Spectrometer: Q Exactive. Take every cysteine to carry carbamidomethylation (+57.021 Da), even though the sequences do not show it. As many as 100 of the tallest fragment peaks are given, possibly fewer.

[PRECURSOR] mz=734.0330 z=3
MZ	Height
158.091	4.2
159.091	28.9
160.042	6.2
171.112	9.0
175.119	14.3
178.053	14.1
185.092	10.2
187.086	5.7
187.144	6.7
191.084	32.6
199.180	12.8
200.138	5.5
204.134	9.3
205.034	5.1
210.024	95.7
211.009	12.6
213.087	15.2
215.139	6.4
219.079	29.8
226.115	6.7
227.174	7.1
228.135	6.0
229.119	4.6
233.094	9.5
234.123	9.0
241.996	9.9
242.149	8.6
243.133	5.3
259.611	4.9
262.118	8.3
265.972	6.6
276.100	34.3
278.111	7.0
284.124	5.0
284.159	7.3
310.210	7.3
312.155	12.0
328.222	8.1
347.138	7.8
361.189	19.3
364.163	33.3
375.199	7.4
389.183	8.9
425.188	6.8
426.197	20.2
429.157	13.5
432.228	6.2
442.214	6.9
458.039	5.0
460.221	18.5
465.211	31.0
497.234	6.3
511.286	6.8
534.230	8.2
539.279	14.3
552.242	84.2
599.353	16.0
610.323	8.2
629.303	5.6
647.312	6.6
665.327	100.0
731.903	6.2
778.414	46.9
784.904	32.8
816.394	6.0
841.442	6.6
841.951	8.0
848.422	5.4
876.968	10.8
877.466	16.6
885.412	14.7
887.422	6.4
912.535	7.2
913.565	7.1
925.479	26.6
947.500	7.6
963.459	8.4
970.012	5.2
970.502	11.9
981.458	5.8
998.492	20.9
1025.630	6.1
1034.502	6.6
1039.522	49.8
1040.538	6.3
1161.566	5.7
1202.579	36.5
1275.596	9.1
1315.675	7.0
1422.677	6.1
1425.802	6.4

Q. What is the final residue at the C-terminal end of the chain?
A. The residue is lysine (K).

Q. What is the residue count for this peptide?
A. Number of residues: 20.

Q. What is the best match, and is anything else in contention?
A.
#1 AM(ox)GIAPDVNLYNFLISTCGK	confident, 99%

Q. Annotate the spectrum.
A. y2 (204.134); y3 (364.163); y4 (465.211); y5 (552.242); y6 (665.327); y7 (778.414); y8 (925.479); y9 (1039.522); y10 (1202.579); y11 (1315.675); b2 (219.079); b3 (276.100); b4 (389.183); b5 (460.221); b9 (885.412); b10 (998.492); b11 (1161.566); b12 (1275.596); b13 (1422.677); y3-NH3 (347.138); y5-H2O (534.230); y6-H2O (647.312); b5-H2O (442.214); b10-NH3 (981.458); a2 (191.084); a4 (361.189); a5 (432.228); a10 (970.502); int GI (171.112); int PD-CO (185.092); int LI-CO (199.180); int NL-CO (200.138); int PD (213.087); int LI (227.174); int NL (228.135); int NF-CO (234.123); int GIA (242.149); int NF (262.118); int YN (278.111); int APD (284.124); int PDV (312.155); int NFL (375.199); int PDVN (426.197); int PDVNL (539.279); y9 M+1 (1040.538)

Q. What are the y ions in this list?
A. y2, y3, y4, y5, y6, y7, y8, y9, y10 and y11.

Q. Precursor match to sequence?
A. The error is +3.1 ppm relative to the theoretical m/z of 734.0307.

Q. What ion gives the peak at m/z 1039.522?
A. At m/z 1039.522: y9, corresponding to the last 9 residues (NFLISTCGK), charge 1+.

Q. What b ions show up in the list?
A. b2, b3, b4, b5, b9, b10, b11, b12 and b13.